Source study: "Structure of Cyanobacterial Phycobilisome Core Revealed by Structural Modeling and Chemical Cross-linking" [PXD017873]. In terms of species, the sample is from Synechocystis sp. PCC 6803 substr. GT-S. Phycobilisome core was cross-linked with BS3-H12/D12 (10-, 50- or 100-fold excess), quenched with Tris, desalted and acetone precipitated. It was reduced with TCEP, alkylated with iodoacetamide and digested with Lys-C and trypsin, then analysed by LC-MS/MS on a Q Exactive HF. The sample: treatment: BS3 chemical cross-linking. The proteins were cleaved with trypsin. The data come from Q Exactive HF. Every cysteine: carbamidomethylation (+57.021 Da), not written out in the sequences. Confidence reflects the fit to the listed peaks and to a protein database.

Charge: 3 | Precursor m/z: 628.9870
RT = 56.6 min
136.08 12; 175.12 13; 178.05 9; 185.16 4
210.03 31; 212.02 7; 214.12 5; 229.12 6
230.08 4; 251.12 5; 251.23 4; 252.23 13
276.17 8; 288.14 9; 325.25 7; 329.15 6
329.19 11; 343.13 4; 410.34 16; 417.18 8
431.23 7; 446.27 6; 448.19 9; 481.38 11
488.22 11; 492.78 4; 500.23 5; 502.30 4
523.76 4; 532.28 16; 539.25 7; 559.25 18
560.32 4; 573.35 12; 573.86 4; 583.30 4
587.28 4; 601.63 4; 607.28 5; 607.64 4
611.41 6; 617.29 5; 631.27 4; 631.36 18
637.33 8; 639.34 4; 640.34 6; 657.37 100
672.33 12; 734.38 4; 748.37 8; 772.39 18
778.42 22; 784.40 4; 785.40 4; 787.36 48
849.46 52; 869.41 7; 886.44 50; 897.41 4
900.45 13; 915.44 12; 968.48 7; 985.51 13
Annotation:
ion	m/z
y1	175.12
internal VN	214.12
internal LD	229.12
internal ND	230.08
y2	276.17
b2	288.14
internal VND	329.15
y6++	329.19
b3	417.18
y4	446.27
b4	488.22
b5	559.25
y5	560.32
y6-NH3	640.34
y6	657.37
b6	672.33
y7	772.39
b7	787.36
y8-NH3	869.41
y8	886.44
b8	900.45
y9-NH3	968.48
y9	985.51
Candidates, best first:
1. [+27.9949]-MKEAALDIVNDPNGITR (0.65)
2. MK[+27.9949]EAALDIVNDPNGITR (0.25)
Protein match: C-phycocyanin beta subunit (cpcB, Q54714)
Location: 134-150
Organism: Synechocystis sp.
Measured neutral mass: 1883.939 Da